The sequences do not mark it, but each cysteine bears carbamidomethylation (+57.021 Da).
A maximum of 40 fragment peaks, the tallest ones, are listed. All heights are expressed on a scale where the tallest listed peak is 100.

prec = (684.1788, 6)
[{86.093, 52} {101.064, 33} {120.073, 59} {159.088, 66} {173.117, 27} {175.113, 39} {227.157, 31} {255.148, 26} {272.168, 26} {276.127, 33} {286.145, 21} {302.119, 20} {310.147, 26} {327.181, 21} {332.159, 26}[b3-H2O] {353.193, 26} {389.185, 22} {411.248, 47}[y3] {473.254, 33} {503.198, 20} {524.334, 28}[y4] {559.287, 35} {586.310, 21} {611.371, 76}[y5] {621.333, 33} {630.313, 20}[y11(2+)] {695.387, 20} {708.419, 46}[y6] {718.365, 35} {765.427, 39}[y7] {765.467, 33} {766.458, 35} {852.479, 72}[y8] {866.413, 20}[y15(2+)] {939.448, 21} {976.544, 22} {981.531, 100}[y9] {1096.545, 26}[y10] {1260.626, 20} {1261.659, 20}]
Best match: YSVWIGGSILASLSTFQQMWISKQEYDESGPSIVHR
How sure: 90%
Error: +3.5 ppm; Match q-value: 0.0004; Residues whose order the peaks leave open: Y1-I21, S22-E25, V34-R36

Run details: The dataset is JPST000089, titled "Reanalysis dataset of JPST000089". The biological material was derived from Homo sapiens. Sample conditions: strain: TIG-120; material: dermal fibroblast cells. Digestion was done with trypsin. The spectra were recorded on TripleTOF 5600.